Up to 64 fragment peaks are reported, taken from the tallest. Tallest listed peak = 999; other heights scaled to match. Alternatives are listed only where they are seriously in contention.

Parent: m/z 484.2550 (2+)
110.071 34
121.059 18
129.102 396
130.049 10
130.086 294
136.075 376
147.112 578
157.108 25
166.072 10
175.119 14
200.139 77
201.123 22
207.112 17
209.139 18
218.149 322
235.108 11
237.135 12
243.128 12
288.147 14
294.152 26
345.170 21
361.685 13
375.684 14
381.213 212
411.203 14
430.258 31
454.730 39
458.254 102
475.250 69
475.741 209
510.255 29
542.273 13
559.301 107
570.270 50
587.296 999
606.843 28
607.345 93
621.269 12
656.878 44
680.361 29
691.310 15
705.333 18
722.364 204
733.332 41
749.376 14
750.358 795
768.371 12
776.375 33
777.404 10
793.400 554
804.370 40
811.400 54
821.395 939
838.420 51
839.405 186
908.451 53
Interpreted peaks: y1 (147.112), y2 (218.149), y3 (381.213), y4 (510.255), y6 (680.361), y7 (811.400), b2 (288.147), b3 (345.170), b4 (458.254), b5 (587.296), b5++ (294.152), b6 (750.358), b6++ (375.684), b7 (821.395), b7++ (411.203), y1-H2O (129.102), y1-NH3 (130.086), y2-H2O (200.139), y2-NH3 (201.123), b5-NH3 (570.270), b6-NH3 (733.332), b7-NH3 (804.370), a4 (430.258), a5 (559.301), a6 (722.364), a7 (793.400), precursor-H2O++ (475.250), precursor-NH3++ (475.741), int. YA-CO (207.112), int. YA (235.108), imm(Y) (136.075)
Sequence: RMGLEYAK, 99%
Intensity explained: 89%

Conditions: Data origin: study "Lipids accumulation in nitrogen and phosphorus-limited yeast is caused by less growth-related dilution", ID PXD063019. The study covers Yarrowia lipolytica and Rhodotorula toruloides. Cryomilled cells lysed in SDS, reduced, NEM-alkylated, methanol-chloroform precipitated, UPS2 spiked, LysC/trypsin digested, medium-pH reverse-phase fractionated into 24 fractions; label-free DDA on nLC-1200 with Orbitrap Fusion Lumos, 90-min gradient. Experimental condition: strain: IFO0880; material: cells; method: label-free data-dependent acquisition, Orbitrap Fusion Lumos. The protein sample was treated with trypsin for digestion. The data were collected using HCD fragmentation.